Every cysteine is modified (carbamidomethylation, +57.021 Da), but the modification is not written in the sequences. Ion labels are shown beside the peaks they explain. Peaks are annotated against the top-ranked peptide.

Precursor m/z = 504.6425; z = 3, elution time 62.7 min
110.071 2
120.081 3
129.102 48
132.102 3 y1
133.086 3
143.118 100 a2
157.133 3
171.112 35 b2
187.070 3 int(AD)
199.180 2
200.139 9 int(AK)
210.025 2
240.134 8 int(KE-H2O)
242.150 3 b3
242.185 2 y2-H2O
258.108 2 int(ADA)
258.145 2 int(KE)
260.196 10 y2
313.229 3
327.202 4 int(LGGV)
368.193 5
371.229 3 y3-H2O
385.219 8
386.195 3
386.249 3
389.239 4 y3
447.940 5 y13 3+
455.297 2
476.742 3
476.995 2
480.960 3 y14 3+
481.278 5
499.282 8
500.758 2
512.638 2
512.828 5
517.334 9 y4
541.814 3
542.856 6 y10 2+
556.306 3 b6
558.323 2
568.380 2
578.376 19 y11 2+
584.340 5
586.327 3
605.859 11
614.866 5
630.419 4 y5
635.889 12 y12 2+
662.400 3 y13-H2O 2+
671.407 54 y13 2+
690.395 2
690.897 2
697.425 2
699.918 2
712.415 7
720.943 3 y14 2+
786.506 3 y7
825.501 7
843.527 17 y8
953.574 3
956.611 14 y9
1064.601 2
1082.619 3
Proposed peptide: AVADAKLGGVIKEKL [0.99]
Mods: none
Elemental formula: C68H122N18O20
Monoisotopic mass: 1510.9083 Da
Precursor mass error: -1.7 ppm
Matched intensity: 66%
Cleavages seen: 13 of 14
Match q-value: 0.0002
Protein: Nucleolar protein 58 (NOP58, Q9Y2X3)
Protein positions: 88-102
Neutral mass: 1510.906 Da

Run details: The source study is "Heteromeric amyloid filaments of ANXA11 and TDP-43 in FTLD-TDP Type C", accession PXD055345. The origin of the sample is Homo sapiens. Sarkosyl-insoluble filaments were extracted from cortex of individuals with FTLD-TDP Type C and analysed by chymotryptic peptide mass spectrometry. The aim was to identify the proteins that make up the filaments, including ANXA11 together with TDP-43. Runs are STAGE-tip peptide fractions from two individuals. Sample details: material: prefrontal cortex, sarkosyl-insoluble filament extract; clinical group: FTLD-TDP type C; extract: sarkosyl-insoluble, chymotrypsin digest; fraction: 4. Proteins were cut into peptides with chymotrypsin. Spectra were acquired by HCD fragmentation; the instrument was Q Exactive Plus.